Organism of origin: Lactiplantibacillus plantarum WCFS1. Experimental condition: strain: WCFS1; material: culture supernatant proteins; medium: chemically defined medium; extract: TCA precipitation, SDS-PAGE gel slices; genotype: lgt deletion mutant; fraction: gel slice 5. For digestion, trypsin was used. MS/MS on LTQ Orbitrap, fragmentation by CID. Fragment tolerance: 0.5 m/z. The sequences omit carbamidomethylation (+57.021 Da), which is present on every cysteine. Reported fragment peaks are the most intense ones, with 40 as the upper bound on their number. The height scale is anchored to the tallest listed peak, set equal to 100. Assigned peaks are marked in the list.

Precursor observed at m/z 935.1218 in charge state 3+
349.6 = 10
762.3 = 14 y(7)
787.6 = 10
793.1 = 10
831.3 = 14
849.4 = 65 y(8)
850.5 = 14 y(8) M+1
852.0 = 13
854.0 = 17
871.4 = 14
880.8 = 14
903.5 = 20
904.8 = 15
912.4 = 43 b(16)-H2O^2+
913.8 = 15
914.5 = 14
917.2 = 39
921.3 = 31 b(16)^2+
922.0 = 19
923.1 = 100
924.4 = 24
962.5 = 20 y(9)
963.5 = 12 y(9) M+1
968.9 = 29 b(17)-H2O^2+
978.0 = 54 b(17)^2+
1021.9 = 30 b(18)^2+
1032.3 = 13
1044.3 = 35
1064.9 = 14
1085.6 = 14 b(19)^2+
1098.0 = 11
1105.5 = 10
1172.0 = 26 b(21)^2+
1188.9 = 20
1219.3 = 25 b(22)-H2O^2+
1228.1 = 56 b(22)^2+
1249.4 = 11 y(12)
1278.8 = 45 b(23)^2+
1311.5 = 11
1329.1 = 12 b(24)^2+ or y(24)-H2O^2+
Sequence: QYNTYKSQYGSSFSTVLSQN[+0.9840]GLTTK
ID confidence: more likely than not
Other contenders: none
Precursor neutral mass: 2802.344 Da